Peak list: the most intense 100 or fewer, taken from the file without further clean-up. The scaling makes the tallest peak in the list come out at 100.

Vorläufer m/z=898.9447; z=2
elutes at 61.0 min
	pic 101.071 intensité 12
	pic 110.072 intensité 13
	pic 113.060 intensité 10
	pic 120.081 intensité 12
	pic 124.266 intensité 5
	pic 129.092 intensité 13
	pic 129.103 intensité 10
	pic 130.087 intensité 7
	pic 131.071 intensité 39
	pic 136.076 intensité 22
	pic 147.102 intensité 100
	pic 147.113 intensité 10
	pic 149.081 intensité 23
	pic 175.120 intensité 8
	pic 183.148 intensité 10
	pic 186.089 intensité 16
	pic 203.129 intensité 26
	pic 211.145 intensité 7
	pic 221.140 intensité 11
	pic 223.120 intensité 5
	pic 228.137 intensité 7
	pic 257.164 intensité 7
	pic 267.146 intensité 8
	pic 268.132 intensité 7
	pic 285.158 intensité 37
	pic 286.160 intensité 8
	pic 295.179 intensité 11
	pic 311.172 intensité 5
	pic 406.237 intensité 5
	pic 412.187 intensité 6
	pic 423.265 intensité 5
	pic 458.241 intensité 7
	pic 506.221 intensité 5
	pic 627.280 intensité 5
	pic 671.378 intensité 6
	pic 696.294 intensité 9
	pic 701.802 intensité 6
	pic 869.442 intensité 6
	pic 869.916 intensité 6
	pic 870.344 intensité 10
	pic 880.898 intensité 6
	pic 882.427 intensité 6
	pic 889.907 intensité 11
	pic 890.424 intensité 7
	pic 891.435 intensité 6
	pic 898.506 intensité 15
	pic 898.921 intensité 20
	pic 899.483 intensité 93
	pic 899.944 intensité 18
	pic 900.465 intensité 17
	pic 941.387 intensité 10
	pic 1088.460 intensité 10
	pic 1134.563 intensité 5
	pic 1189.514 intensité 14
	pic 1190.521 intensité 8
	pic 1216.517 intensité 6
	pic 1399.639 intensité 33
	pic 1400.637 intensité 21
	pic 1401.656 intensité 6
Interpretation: QGVLPLTFANESDYDK
Reliability: confident
Monoisotopic mass: 1795.8628 Da; Matched intensity: 32%; Bonds covered: 8 of 15; Source protein: Homocitrate dehydratase, mitochondrial (ACO2, P39533); Location: 704-719
Fragment annotation: 101.071 a1, 120.081 F immonium, 129.103 y1-18, 130.087 y1-17, 136.076 Y immonium, 147.113 y1, 186.089 b2, 257.164 a3, 267.146 b3-18, 268.132 b3-17, 285.158 b3, 286.160 b3 iso1, 870.344 y7, 890.424 p-17^2+, 941.387 y8, 1088.460 y9, 1189.514 y10, 1190.521 y10 iso1, 1399.639 y12, 1400.637 y12 iso1

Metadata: Material from Saccharomyces cerevisiae was analysed. Experimental condition: material: mitochondria; genotype: fmp40 deletion; method: Orbitrap Exploris 480, DDA positive mode. The peptides result from digestion with trypsin. Fragmentation type: HCD.